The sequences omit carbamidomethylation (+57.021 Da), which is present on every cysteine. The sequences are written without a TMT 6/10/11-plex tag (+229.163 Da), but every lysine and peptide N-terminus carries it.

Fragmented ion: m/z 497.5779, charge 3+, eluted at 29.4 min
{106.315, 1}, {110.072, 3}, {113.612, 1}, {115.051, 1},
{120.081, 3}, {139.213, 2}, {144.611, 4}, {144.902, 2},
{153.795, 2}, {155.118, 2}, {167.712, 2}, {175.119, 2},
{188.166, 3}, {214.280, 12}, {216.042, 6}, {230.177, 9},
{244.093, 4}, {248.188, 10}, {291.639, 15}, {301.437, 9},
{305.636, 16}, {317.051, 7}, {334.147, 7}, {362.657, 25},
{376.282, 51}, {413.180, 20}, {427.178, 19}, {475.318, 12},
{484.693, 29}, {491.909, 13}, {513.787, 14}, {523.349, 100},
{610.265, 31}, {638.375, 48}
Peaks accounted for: 376.28 (y1) | 523.35 (y2) | 638.38 (y3) | 610.27 (b2) | 305.64 (b2^2+) | 334.15 (b3^2+) | 362.66 (b4^2+) | 427.18 (b5^2+) | 484.69 (b6^2+) | 115.05 (internal GG) | 244.09 (internal GGE) | 110.07 (immonium H) | 120.08 (immonium F) | 216.04 (immonium Y(ph))
Match: Y(ph)HGGEDFK
Probability correct: 95%
Elemental formula: C59[13C]8H98N13[15N]2O21P; Theoretical neutral mass: 1489.7008 Da; Error: +7.4 ppm; Backbone bonds with an ion: 6 of 7; Species: Homo sapiens; Residues the ladder does not order: Y1-H2

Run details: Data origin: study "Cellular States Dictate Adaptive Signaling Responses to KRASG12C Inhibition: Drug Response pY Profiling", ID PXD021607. Source organism: Homo sapiens. Sample conditions: material: KRAS G12C lung cancer cell lines; genotype: KRAS G12C; extract: phosphotyrosine peptide enrichment (anti-pY-1000 and IMAC). The sample was digested using trypsin. The experiment used Q Exactive as its mass spectrometer.